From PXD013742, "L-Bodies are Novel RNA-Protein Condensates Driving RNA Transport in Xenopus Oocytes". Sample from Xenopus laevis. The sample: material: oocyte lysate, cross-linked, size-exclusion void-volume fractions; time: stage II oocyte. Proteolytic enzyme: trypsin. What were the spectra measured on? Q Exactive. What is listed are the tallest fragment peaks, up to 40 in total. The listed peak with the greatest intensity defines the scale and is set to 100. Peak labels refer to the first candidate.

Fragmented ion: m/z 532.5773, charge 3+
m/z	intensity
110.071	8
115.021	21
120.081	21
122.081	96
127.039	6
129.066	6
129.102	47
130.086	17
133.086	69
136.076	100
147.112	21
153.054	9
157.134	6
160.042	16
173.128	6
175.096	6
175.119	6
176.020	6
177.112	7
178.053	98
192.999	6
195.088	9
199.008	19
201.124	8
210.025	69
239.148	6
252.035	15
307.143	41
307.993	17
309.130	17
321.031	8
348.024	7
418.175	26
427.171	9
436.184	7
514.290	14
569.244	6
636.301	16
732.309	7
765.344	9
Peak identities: y1 at 147.112, y2 at 307.143, y3 at 436.184, y5 at 636.301, y6 at 765.344, b2 at 195.088, b3 at 309.130, b5 at 569.244, b6 at 732.309, y1-H2O at 129.102, y1-NH3 at 130.086, y3-H2O at 418.175, imm(H) at 110.071, imm(Y) at 136.076
Possible peptides:
- GHNPYYVESIEC(+57.02)K (prob. 0.99)
Precursor error: +0.9 ppm
Matched intensity: 37%
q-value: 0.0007
Precursor neutral mass: 1594.710 Da